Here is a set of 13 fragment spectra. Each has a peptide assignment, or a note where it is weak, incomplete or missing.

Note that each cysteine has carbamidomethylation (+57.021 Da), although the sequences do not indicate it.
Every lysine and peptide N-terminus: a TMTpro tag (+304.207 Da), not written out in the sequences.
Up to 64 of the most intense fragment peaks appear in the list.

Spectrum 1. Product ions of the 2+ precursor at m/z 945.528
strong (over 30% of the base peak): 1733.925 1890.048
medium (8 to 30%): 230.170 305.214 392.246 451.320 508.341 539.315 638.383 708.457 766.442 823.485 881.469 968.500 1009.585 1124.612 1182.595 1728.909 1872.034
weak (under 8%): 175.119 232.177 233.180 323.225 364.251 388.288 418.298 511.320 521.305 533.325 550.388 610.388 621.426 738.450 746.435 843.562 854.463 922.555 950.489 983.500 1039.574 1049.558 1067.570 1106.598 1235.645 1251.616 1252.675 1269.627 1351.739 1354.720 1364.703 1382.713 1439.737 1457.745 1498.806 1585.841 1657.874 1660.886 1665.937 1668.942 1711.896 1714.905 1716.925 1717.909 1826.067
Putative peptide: SFVQDSVNSLGK via the M+1 peak
Conf.: fairly high, 90%
Other candidates: none
Identified fragments:
| m/z | ion |
|---|---|
| 305.214 | tag ion |
| 364.251 | a1 |
| 392.246 | b1 |
| 451.320 | y1 |
| 508.341 | y2 |
| 511.320 | a2 |
| 521.305 | b2-H2O |
| 539.315 | b2 |
| 610.388 | a3 |
| 621.426 | y3 |
| 638.383 | b3 |
| 708.457 | y4 |
| 738.450 | a4 |
| 766.442 | b4 |
| 881.469 | b5 |
| 950.489 | b6-H2O |
| 968.500 | b6 |
| 1039.574 | a7 |
| 1049.558 | b7-H2O |
| 1067.570 | b7 |
| 1106.598 | y8-NH3 |
| 1251.616 | b9-NH3 |
| 1364.703 | b10-NH3 |

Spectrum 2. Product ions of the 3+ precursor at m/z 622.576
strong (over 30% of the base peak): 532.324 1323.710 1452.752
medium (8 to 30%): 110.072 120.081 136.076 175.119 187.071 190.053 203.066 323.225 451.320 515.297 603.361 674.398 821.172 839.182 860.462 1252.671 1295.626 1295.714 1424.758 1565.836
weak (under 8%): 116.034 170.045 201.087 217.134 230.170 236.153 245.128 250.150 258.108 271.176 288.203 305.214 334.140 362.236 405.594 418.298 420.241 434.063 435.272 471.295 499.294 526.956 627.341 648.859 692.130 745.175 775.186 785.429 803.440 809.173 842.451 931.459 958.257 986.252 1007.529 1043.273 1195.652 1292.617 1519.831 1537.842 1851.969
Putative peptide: no confident match

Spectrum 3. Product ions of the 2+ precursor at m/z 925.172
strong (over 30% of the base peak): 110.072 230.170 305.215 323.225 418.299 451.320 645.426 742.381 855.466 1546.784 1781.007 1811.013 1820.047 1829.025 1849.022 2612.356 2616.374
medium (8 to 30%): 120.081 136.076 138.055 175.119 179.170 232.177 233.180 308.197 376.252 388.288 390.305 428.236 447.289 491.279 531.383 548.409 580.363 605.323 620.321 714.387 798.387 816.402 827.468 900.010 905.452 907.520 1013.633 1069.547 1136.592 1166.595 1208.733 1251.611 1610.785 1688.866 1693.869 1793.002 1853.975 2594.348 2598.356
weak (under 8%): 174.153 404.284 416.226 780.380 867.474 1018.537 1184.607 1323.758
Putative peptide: unidentified

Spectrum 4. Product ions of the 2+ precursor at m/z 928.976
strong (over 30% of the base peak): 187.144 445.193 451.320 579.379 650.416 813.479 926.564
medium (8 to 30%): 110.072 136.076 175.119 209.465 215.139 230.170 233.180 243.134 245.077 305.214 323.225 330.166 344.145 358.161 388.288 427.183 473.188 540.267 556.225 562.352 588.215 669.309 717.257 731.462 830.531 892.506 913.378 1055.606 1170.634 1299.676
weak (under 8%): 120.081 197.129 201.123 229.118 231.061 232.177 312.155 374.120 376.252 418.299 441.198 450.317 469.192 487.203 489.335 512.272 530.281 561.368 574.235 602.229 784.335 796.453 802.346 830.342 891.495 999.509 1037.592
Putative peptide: no confident match

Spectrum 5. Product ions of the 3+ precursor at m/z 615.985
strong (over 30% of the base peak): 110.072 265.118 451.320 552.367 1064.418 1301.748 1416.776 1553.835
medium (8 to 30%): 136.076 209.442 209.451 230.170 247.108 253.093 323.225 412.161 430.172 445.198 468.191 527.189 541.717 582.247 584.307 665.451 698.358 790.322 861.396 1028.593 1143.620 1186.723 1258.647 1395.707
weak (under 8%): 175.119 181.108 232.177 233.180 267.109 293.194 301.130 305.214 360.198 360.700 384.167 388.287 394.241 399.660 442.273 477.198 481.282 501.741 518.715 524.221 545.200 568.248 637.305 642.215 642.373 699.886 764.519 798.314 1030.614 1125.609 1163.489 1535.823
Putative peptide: no confident match

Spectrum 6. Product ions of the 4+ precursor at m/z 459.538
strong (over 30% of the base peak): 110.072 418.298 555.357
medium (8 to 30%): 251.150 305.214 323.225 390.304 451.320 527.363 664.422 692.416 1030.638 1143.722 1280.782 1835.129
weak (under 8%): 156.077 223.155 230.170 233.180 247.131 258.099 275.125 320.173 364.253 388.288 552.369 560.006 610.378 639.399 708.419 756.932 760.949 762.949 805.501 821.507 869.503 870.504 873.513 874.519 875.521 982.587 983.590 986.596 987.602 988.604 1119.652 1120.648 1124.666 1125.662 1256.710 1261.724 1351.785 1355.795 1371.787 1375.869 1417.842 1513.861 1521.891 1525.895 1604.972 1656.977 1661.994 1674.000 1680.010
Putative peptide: no reliable match

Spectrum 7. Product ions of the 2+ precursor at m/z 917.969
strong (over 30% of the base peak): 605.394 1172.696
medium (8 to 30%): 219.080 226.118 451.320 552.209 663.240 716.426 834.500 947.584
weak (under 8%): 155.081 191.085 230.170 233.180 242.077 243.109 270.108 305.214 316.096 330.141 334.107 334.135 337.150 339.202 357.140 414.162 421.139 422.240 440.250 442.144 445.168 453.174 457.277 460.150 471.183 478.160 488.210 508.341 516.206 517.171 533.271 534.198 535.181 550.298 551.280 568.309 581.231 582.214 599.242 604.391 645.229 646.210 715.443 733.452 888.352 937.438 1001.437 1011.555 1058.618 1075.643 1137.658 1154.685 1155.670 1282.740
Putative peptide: no reliable match

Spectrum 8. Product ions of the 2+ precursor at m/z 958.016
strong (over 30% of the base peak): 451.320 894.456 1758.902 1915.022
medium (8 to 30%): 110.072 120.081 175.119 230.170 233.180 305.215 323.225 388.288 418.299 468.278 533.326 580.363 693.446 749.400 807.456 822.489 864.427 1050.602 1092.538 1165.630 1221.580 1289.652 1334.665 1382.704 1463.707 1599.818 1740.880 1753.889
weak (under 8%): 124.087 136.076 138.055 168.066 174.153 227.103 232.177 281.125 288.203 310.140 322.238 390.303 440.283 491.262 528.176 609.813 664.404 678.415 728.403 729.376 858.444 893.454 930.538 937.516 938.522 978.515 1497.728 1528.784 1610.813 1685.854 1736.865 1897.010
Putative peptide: no confident match

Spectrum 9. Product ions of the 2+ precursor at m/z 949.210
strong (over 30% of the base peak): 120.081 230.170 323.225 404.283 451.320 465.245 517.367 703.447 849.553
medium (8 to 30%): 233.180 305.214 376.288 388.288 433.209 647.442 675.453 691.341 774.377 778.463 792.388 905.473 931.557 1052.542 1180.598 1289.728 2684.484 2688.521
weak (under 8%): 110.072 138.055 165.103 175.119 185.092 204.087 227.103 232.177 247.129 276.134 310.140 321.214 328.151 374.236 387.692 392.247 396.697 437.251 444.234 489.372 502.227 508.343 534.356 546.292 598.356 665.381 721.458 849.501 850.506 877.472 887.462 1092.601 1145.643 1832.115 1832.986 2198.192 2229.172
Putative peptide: no peptide assigned

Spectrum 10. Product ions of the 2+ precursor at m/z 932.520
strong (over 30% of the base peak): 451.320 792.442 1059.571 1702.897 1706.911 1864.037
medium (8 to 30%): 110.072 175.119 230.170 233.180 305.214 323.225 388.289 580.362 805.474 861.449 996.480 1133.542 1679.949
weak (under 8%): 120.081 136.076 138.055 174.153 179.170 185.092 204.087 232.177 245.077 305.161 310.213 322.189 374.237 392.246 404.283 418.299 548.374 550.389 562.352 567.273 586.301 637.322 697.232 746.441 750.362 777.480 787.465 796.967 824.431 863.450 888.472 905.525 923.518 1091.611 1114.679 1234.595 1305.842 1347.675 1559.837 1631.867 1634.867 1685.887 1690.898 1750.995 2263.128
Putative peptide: unidentified

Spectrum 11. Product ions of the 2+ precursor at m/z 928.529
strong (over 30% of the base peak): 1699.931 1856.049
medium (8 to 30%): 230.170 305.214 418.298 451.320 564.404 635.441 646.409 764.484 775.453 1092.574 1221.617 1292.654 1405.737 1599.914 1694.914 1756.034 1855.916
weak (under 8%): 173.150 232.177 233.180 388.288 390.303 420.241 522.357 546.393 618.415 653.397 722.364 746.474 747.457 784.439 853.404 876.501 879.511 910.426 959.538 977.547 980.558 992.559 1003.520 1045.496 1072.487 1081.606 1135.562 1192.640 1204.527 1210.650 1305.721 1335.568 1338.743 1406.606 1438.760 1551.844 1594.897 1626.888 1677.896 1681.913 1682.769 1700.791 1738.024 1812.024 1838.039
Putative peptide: no reliable match

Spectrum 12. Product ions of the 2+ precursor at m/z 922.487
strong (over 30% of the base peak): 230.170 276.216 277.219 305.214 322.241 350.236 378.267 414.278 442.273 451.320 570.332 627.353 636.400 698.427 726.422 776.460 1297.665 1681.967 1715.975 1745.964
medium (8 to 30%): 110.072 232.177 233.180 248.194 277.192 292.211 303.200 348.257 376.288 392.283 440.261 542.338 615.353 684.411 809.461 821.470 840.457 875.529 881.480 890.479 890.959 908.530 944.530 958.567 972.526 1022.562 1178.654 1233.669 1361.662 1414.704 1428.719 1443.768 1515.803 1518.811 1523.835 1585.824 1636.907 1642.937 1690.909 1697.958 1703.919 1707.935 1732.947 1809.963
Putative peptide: unassigned

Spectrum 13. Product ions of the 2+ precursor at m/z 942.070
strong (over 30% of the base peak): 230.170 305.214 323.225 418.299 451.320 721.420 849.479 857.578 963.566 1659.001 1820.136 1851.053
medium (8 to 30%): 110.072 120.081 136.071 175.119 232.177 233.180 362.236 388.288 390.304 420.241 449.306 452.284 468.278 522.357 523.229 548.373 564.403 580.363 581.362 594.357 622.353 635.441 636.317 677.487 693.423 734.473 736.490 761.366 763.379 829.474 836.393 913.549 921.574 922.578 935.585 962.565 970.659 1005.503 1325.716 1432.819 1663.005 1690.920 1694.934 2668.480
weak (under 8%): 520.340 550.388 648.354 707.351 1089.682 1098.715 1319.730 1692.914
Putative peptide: GPYVQLPM[+15.9949]LLK
Conf.: high, 98%
Other candidates: none
Identified fragments:
| m/z | ion |
|---|---|
| 305.214 | tag ion |
| 362.236 | b1 |
| 451.320 | y1 |
| 564.403 | y2 |
| 594.357 | a3 |
| 622.353 | b3 |
| 677.487 | y3 |
| 693.423 | a4 |
| 721.420 | b4 |
| 849.479 | b5 |
| 857.578 | y5-CH4SO |
| 921.574 | y5 |
| 962.565 | b6 |
| 970.659 | y6-CH4SO |
| 1098.715 | y7-CH4SO |
| 1319.730 | b9 |
| 1432.819 | b10 |

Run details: The sample material stems from Python bivittatus. Ventricle lysed in SDS buffer, reduced/alkylated, SP3 digestion with Lys-C/trypsin, TMTpro 16-plex labelling, high-pH reversed-phase fractionation into 12 fractions, nano C18 LC on Q Exactive HF-X, HCD MS2 data-dependent top-15. The protein sample was treated with trypsin for digestion. Spectra from Q Exactive HF-X. Fragment peaks have been charge-reduced to 1+ wherever their charge could be determined.